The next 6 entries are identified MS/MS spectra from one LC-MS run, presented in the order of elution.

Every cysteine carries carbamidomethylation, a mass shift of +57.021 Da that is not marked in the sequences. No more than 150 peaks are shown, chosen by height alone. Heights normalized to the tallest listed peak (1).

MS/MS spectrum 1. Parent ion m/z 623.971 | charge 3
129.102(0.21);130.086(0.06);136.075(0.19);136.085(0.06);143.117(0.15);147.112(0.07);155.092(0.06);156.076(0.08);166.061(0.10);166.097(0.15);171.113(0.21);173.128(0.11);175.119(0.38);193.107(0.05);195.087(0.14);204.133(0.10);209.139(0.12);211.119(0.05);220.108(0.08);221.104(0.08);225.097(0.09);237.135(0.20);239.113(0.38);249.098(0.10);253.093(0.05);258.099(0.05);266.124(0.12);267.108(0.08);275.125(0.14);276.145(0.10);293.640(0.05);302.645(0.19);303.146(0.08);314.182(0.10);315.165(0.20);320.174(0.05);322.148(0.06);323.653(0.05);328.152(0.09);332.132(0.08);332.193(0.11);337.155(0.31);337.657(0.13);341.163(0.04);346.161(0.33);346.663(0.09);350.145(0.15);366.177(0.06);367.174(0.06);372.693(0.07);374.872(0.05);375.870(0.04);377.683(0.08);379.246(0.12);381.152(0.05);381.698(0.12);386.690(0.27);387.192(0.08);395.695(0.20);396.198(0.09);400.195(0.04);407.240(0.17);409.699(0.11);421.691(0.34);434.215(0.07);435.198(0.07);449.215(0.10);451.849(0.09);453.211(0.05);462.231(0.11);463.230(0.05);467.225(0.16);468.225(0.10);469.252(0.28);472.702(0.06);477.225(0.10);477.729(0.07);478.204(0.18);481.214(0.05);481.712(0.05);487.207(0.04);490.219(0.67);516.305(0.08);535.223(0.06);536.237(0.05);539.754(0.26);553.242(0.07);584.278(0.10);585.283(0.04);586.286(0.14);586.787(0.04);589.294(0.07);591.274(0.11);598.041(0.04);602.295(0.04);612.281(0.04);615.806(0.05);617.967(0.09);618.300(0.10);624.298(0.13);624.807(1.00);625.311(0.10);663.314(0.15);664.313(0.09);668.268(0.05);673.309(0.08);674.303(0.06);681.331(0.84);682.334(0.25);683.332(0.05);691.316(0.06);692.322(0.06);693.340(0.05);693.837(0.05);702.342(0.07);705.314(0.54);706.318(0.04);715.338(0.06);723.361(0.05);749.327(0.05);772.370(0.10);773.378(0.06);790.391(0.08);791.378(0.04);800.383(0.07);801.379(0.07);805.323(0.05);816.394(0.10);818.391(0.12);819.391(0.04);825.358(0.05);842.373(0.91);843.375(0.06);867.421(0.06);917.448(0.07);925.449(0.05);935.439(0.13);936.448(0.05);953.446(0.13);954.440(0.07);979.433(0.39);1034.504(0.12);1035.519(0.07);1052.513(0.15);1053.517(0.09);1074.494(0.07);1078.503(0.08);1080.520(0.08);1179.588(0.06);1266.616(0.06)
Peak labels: 147.112 is y1 +K; 204.133 is y2 +G; 332.193 is y3 +Q; 469.252 is y4 +H; 584.278 is y5 +D; 681.331 is y6 +P; 818.391 is y7 +H; 409.699 is y7^2; 1080.520 is y9 +YV; 1179.588 is y10 +V; 1266.616 is y11 +S; 702.342 is y12^2 +H; 816.394 is y14^2 +VE; 239.113 is b2 +HT; 467.225 is b4 +VE; 302.645 is b5^2 +H; 691.316 is b6 +S; 346.161 is b6^2; 395.695 is b7^2 +V; 953.446 is b8 +Y; 477.225 is b8^2; 1052.513 is b9 +V; 129.102 is y1-H2O; 130.086 is y1-NH3; 314.182 is y3-H2O; 315.165 is y3-NH3; 663.314 is y6-H2O; 800.383 is y7-H2O; 693.340 is y12-H2O^2; 221.104 is b2-H2O; 320.174 is b3-H2O; 449.215 is b4-H2O; 293.640 is b5-H2O^2; 673.309 is b6-H2O; 337.155 is b6-H2O^2; 772.370 is b7-H2O; 386.690 is b7-H2O^2; 935.439 is b8-H2O; 1034.504 is b9-H2O; 586.286 is b10-H2O^2; 692.322 is b12-H2O^2; 211.119 is a2; 925.449 is a8; 617.967 is p-H2O^3; 209.139 is internal VH-CO; 225.097 is internal HS; 237.135 is internal VH; 249.098 is internal EH-H2O; 253.093 is internal DH; 266.124 is internal HQ; 267.108 is internal EH; 350.145 is internal HPD; 366.177 is internal VEH; 381.152 is internal DHQ; 400.195 is internal YVH; 453.211 is internal VEHS; 478.204 is internal PDHQ; 487.207 is internal HPDH; 535.223 is internal PDHQG; 136.075 is imm Y; 303.146 is b5^2 M+1; 337.657 is b6-H2O^2 M+1; 346.663 is b6^2 M+1; 387.192 is b7-H2O^2 M+1; 396.198 is b7^2 M+1; 468.225 is b4 M+1; 477.729 is b8^2 M+1; 585.283 is y5 M+1; 586.787 is b10-H2O^2 M+1; 618.300 is p-H2O^3 M+1; 664.313 is y6-H2O M+1; 682.334 is y6 M+1; 683.332 is y6 M+2; 693.837 is y12-H2O^2 M+1; 773.378 is b7-H2O M+1; 819.391 is y7 M+1; 936.448 is b8-H2O M+1; 1053.517 is b9 M+1
Top hit: HTVEHSVYVHPDHQGK - almost certain, 99%
Bond coverage: 13 of 15

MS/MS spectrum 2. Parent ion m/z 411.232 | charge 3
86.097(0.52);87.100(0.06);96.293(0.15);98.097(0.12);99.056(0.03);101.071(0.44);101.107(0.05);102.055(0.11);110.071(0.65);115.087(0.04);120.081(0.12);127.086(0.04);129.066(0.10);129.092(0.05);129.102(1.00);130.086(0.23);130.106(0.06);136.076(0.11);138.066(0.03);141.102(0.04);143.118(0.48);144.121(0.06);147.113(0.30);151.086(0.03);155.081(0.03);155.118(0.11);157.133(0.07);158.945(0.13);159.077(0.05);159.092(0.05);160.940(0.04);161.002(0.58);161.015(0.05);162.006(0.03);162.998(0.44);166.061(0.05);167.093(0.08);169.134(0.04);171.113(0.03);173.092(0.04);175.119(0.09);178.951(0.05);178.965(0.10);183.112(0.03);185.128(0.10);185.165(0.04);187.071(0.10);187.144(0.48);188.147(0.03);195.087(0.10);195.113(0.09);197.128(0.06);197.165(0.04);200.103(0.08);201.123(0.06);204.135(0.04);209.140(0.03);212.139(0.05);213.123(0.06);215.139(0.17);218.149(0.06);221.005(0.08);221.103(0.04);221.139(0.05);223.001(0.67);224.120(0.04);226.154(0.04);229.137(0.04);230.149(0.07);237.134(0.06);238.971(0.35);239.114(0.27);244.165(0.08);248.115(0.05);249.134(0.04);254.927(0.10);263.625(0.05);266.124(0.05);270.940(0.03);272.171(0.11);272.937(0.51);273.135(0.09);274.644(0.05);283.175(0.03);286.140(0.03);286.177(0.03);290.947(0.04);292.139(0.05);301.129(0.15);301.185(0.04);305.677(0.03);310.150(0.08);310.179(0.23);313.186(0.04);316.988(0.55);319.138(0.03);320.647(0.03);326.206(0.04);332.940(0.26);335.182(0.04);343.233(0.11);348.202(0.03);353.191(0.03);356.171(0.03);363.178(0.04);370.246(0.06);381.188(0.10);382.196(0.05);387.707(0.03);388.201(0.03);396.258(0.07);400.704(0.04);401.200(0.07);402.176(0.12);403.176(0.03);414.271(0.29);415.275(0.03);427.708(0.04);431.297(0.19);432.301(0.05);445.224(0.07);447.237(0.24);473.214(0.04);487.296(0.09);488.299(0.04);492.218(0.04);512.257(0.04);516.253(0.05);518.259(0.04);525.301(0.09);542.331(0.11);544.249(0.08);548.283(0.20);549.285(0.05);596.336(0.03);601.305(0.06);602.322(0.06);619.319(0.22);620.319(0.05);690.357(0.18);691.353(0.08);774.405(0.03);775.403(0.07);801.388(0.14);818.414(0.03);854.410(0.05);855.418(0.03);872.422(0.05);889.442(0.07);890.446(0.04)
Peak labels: 147.113 is y1 +K; 310.179 is y2 +Y; 447.237 is y3 +H; 224.120 is y3^2; 548.283 is y4 +T; 274.644 is y4^2; 619.319 is y5 +A; 690.357 is y6 +A; 818.414 is y7 +Q; 889.442 is y8 +A; 445.224 is y8^2; 230.149 is b2 +KT; 343.233 is b3 +L; 414.271 is b4 +A; 542.331 is b5 +Q; 129.102 is y1-H2O; 130.086 is y1-NH3; 601.305 is y5-H2O; 801.388 is y7-NH3; 400.704 is y7-H2O^2; 401.200 is y7-NH3^2; 872.422 is y8-NH3; 212.139 is b2-H2O; 213.123 is b2-NH3; 326.206 is b3-NH3; 396.258 is b4-H2O; 525.301 is b5-NH3; 596.336 is b6-NH3; 101.107 is a1; 286.177 is internal TLA; 292.139 is internal ATH-H2O; 310.150 is internal ATH; 313.186 is internal LAQ; 381.188 is internal AATH; 402.176 is internal THY; 473.214 is internal ATHY; 86.097 is imm L/I; 101.071 is imm Q; 110.071 is imm H; 136.076 is imm Y; 87.100 is imm L/I M+1; 130.106 is y1-H2O M+1; 403.176 is internal THY M+1; 415.275 is b4 M+1; 549.285 is y4 M+1; 620.319 is y5 M+1; 890.446 is y8 M+1
Top hit: KTLAQAATHYK - almost certain, 99%
Bond coverage: 9 of 10

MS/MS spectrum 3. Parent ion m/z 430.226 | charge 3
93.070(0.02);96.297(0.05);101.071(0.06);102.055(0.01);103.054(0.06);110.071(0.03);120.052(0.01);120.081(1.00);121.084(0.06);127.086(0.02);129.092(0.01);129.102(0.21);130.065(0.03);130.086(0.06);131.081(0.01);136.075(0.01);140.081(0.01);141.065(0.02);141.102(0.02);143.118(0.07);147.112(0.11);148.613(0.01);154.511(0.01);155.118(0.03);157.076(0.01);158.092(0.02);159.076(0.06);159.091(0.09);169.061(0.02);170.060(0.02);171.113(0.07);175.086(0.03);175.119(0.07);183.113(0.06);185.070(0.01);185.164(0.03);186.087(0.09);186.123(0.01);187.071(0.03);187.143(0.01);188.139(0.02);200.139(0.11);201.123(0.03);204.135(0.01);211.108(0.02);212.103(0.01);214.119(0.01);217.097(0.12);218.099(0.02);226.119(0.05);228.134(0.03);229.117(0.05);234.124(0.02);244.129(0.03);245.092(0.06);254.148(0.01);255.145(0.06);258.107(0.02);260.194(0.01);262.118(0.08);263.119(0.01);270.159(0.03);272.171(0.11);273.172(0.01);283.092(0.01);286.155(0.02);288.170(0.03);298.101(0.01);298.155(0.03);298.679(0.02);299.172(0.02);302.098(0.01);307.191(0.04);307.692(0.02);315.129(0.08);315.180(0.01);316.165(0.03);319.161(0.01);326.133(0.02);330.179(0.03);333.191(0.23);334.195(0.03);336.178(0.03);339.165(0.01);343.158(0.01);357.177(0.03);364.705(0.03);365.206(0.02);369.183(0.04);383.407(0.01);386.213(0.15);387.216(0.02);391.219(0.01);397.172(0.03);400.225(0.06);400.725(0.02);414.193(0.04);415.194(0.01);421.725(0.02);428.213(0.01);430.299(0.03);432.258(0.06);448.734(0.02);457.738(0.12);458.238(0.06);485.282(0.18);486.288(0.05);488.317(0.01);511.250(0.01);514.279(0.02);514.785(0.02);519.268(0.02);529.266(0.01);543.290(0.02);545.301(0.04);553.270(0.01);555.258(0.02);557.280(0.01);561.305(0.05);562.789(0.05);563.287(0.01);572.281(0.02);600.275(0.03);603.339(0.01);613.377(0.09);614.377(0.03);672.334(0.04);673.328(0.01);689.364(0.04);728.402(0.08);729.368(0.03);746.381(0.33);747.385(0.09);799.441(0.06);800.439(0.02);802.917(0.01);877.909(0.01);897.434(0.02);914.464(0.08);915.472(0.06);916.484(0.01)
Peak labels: 175.119 is y1 +R; 272.171 is y2 +P; 386.213 is y3 +N; 485.282 is y4 +V; 613.377 is y5 +K; 307.191 is y5^2; 728.402 is y6 +D; 364.705 is y6^2; 799.441 is y7 +A; 400.225 is y7^2; 914.464 is y8 +D; 457.738 is y8^2; 514.279 is y9^2 +I; 262.118 is b2 +FN; 158.092 is y1-NH3; 255.145 is y2-NH3; 369.183 is y3-NH3; 298.679 is y5-NH3^2; 391.219 is y7-H2O^2; 897.434 is y8-NH3; 448.734 is y8-H2O^2; 562.789 is y10-NH3^2; 245.092 is b2-NH3; 234.124 is a2; 159.076 is internal DA-CO; 186.123 is internal VN-CO; 187.071 is internal DA; 200.139 is internal NI-CO; 201.123 is internal ID-CO; 212.103 is internal NP; 214.119 is internal VN; 228.134 is internal NI; 229.117 is internal ID; 244.129 is internal DK; 302.098 is internal DAD; 343.158 is internal NID; 120.081 is imm F; 121.084 is imm F M+1; 263.119 is b2 M+1; 273.172 is y2 M+1; 307.692 is y5^2 M+1; 365.206 is y6^2 M+1; 387.216 is y3 M+1; 400.725 is y7^2 M+1; 458.238 is y8^2 M+1; 486.288 is y4 M+1; 514.785 is y9^2 M+1; 563.287 is y10-NH3^2 M+1; 614.377 is y5 M+1; 800.439 is y7 M+1; 915.472 is y8 M+1
Top hit: FNIDADKVNPR - almost certain, 99%
Bond coverage: 9 of 10

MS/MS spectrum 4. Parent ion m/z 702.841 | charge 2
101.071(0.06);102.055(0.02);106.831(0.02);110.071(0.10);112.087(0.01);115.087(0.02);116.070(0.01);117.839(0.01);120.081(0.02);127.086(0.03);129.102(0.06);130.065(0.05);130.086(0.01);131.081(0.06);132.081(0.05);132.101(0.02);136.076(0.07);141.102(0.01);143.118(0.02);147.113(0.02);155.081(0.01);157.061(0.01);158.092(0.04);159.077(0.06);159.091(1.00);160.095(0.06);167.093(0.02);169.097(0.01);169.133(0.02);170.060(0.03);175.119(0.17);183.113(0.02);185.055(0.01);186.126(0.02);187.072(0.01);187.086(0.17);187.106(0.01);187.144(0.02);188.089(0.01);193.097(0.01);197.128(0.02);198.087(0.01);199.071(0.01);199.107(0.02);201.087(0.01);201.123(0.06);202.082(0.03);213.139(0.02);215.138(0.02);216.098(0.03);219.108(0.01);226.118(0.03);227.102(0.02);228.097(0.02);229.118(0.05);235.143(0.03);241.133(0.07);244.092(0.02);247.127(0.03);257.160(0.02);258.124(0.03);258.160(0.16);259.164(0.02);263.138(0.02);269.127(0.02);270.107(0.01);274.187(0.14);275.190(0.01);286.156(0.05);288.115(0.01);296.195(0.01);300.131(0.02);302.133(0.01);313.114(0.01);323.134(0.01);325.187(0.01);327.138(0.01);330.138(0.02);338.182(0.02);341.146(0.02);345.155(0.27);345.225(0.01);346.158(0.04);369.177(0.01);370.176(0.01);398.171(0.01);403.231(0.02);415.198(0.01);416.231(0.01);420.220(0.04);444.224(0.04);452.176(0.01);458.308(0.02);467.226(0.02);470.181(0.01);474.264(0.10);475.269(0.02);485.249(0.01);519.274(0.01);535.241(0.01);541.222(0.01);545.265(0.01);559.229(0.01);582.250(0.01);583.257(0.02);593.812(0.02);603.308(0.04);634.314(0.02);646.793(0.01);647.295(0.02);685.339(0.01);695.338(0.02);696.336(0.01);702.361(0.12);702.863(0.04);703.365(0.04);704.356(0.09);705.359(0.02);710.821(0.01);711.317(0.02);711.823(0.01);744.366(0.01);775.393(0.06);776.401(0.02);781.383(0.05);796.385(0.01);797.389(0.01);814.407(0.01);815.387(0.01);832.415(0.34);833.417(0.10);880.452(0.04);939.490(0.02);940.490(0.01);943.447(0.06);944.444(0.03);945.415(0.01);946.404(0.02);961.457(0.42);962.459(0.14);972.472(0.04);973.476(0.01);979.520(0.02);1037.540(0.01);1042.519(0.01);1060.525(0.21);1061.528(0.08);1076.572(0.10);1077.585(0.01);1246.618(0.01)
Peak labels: 175.119 is y1 +R; 274.187 is y2 +V; 403.231 is y3 +E; 474.264 is y4 +A; 603.308 is y5 +E; 775.393 is y7 +AT; 832.415 is y8 +G; 961.457 is y9 +E; 1060.525 is y10 +V; 159.077 is b2 +SA; 345.155 is b3 +W; 444.224 is b4 +V; 158.092 is y1-NH3; 257.160 is y2-NH3; 814.407 is y8-H2O; 815.387 is y8-NH3; 943.447 is y9-H2O; 1042.519 is y10-H2O; 131.081 is a2; 416.231 is a4; 187.072 is internal EG; 201.087 is internal EA; 201.123 is internal VE-CO; 229.118 is internal VE; 258.124 is internal AW; 258.160 is internal WV-CO; 286.156 is internal WV; 302.133 is internal ATE; 415.198 is internal WVE; 102.055 is imm E; 112.087 is imm R-NH3; 159.091 is imm W; 160.095 is imm W M+1; 259.164 is internal WV-CO M+1; 275.190 is y2 M+1; 346.158 is b3 M+1; 475.269 is y4 M+1; 776.401 is y7 M+1; 833.417 is y8 M+1; 944.444 is y9-H2O M+1; 962.459 is y9 M+1; 1061.528 is y10 M+1
Top hit: SAWVEGATEAEVR - almost certain, 99%
Bond coverage: 10 of 12

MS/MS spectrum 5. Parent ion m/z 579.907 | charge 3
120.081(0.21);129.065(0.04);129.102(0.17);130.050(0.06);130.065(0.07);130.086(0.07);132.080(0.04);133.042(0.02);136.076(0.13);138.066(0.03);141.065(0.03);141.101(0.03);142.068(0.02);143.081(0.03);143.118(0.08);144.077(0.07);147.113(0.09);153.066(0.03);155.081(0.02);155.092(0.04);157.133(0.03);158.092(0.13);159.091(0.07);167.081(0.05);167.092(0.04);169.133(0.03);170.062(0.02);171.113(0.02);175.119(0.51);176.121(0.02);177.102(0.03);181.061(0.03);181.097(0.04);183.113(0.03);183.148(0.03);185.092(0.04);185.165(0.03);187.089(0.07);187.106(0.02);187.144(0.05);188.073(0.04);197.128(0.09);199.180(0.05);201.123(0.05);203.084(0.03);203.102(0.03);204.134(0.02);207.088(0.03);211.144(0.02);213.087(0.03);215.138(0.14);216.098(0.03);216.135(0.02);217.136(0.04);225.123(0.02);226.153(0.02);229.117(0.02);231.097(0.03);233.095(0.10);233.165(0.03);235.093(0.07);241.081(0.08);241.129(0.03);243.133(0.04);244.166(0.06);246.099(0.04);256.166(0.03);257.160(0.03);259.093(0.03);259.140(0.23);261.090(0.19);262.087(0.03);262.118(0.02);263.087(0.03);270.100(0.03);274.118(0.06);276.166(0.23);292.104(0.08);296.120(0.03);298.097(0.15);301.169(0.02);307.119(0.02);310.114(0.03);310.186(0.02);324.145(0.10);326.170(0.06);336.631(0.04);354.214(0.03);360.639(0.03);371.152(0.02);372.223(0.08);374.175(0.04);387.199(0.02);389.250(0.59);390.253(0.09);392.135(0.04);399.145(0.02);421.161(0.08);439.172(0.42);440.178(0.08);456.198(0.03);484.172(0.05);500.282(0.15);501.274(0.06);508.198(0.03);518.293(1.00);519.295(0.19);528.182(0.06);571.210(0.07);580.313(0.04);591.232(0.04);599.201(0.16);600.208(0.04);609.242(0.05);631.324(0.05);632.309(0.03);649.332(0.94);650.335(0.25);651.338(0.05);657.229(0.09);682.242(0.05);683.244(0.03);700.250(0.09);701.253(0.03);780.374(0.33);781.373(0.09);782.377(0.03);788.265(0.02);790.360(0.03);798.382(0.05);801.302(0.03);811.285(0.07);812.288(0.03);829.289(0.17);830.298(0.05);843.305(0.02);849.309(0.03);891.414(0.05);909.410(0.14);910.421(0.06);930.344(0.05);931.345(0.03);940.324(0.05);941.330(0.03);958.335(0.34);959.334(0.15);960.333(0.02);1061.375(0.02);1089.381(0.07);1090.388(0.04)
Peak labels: 175.119 is y1 +R; 276.166 is y2 +T; 389.250 is y3 +L; 518.293 is y4 +E; 649.332 is y5 +M; 780.374 is y6 +M; 909.410 is y7 +E; 439.172 is b3 +DWH; 599.201 is b4 +C; 700.250 is b5 +T; 829.289 is b6 +E; 958.335 is b7 +E; 1089.381 is b8 +M; 158.092 is y1-NH3; 259.140 is y2-NH3; 372.223 is y3-NH3; 500.282 is y4-H2O; 631.324 is y5-H2O; 632.309 is y5-NH3; 891.414 is y7-H2O; 421.161 is b3-H2O; 682.242 is b5-H2O; 811.285 is b6-H2O; 940.324 is b7-H2O; 274.118 is a2; 571.210 is a4; 801.302 is a6; 930.344 is a7; 1061.375 is a8; 187.144 is internal LT-CO; 197.128 is internal LT-H2O; 203.102 is internal TE-CO; 213.087 is internal TE-H2O; 215.138 is internal LT; 225.123 is internal EL-H2O; 231.097 is internal TE; 233.095 is internal EM-CO; 235.093 is internal MM-CO; 241.081 is internal EE-H2O; 243.133 is internal EL; 259.093 is internal EE; 261.090 is internal EM; 262.087 is internal CT; 263.087 is internal MM; 270.100 is internal HC-CO; 298.097 is internal HC; 324.145 is internal WH; 374.175 is internal MEL; 399.145 is internal HCT; 484.172 is internal WHC; 133.042 is imm C(cam); 159.091 is imm W; 176.121 is y1 M+1; 390.253 is y3 M+1; 440.178 is b3 M+1; 519.295 is y4 M+1; 600.208 is b4 M+1; 650.335 is y5 M+1; 651.338 is y5 M+2; 683.244 is b5-H2O M+1; 701.253 is b5 M+1; 781.373 is y6 M+1; 782.377 is y6 M+2; 812.288 is b6-H2O M+1; 830.298 is b6 M+1; 910.421 is y7 M+1; 931.345 is a7 M+1; 941.330 is b7-H2O M+1; 959.334 is b7 M+1; 960.333 is b7 M+2; 1090.388 is b8 M+1
Top hit: DWHCTEEMMELTR - almost certain, 99%
Bond coverage: 10 of 12

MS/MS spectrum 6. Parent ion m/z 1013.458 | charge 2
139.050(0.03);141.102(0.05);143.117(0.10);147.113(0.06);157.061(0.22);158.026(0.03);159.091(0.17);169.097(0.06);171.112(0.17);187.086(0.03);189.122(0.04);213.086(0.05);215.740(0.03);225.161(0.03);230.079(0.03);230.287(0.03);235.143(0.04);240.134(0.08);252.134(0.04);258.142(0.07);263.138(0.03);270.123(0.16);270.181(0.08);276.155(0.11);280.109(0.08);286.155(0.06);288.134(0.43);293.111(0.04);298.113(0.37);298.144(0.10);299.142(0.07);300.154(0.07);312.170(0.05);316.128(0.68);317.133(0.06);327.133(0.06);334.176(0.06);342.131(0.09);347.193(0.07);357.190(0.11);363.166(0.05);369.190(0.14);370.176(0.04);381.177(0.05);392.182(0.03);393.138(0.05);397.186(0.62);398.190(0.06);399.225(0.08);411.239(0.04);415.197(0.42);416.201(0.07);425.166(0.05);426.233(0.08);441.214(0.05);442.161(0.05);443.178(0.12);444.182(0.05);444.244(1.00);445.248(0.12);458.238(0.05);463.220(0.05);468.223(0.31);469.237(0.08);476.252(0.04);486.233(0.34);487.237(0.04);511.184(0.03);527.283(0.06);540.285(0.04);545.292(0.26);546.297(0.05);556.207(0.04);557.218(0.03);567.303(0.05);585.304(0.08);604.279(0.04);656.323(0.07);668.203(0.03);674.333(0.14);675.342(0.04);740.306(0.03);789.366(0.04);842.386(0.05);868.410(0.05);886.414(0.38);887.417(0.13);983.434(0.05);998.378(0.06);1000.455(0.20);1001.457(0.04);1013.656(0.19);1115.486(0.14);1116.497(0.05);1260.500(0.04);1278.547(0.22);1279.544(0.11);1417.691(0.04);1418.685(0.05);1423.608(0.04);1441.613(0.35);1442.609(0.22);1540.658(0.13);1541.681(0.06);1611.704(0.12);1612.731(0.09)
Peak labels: 147.113 is y1 +K; 276.155 is y2 +E; 347.193 is y3 +A; 444.244 is y4 +P; 545.292 is y5 +T; 674.333 is y6 +E; 789.366 is y7 +D; 886.414 is y8 +P; 1000.455 is y9 +N; 1115.486 is y10 +D; 1278.547 is y11 +Y; 1441.613 is y12 +Y; 1540.658 is y13 +V; 1611.704 is y14 +A; 316.128 is b2 +EW; 415.197 is b3 +V; 486.233 is b4 +A; 585.304 is b5 +V; 258.142 is y2-H2O; 426.233 is y4-H2O; 527.283 is y5-H2O; 656.323 is y6-H2O; 868.410 is y8-H2O; 983.434 is y9-NH3; 1423.608 is y12-H2O; 298.113 is b2-H2O; 397.186 is b3-H2O; 468.223 is b4-H2O; 288.134 is a2; 458.238 is a4; 141.102 is internal PA-CO; 143.117 is internal VA-CO; 169.097 is internal PA; 171.112 is internal VA; 213.086 is internal PD; 235.143 is internal VY-CO; 263.138 is internal VY; 270.181 is internal VAV; 286.155 is internal WV; 327.133 is internal YY; 334.176 is internal AVY; 342.131 is internal PDE; 357.190 is internal WVA; 393.138 is internal YDN; 442.161 is internal YYD; 443.178 is internal PDET; 556.207 is internal YYDN; 159.091 is imm W; 317.133 is b2 M+1; 398.190 is b3-H2O M+1; 416.201 is b3 M+1; 444.182 is internal PDET M+1; 445.248 is y4 M+1; 487.237 is b4 M+1; 546.297 is y5 M+1; 675.342 is y6 M+1; 887.417 is y8 M+1; 1001.457 is y9 M+1; 1116.497 is y10 M+1; 1279.544 is y11 M+1; 1442.609 is y12 M+1
Top hit: EWVAVYYDNPDETPAEK - almost certain, 99%
Bond coverage: 15 of 16

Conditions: Organism: Escherichia coli. The protease used was trypsin. Spectra from Q Exactive, fragmentation method HCD.